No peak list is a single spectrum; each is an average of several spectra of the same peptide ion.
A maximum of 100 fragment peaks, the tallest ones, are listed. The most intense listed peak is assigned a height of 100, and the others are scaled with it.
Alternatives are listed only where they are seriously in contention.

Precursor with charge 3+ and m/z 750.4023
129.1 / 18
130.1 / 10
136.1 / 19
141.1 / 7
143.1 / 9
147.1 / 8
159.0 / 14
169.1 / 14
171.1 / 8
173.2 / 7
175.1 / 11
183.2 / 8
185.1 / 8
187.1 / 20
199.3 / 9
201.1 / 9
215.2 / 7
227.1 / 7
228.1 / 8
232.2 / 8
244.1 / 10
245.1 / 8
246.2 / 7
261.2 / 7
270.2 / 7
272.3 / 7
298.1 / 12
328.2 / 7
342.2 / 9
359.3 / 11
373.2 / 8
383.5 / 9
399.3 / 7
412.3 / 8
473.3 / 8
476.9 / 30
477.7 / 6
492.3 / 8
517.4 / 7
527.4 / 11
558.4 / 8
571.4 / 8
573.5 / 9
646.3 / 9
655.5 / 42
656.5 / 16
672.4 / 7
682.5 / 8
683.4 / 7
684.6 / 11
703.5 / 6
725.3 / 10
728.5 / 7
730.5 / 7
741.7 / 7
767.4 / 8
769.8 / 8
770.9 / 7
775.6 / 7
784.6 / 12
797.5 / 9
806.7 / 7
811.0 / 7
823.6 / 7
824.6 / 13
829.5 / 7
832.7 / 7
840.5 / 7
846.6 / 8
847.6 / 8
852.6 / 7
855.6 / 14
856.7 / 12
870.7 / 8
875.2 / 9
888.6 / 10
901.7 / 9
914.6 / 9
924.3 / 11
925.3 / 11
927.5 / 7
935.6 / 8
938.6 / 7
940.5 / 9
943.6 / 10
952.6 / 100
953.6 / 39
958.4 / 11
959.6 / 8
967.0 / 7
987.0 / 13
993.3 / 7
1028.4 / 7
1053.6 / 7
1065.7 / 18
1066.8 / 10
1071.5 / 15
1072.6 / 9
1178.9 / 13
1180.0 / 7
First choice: AGEGWGGVDEILLPAEPAALRK
Assignment confidence: secure, 99%
Mods: none
Matched intensity: 40%
Fragment assignments:
129.1,b2
147.1,y1
159.0,imm(W)
399.3,y3-NH3
476.9,y9++
527.4,b11-H2O++
655.5,y6
656.5,y6 isotope
784.6,y7
855.6,y8
875.2,y17++
935.6,y9-NH3
940.5,b10-H2O
952.6,y9
953.6,y9 isotope
958.4,b10
959.6,b10 isotope
1053.6,b11-H2O
1065.7,y10
1066.8,y10 isotope
1071.5,b11
1072.6,b11 isotope
1178.9,y11
1180.0,y11 isotope

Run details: Species of origin: Zea mays. Dissociation method: HCD. Fragments were measured at unit resolution, so match them within 0.5 m/z.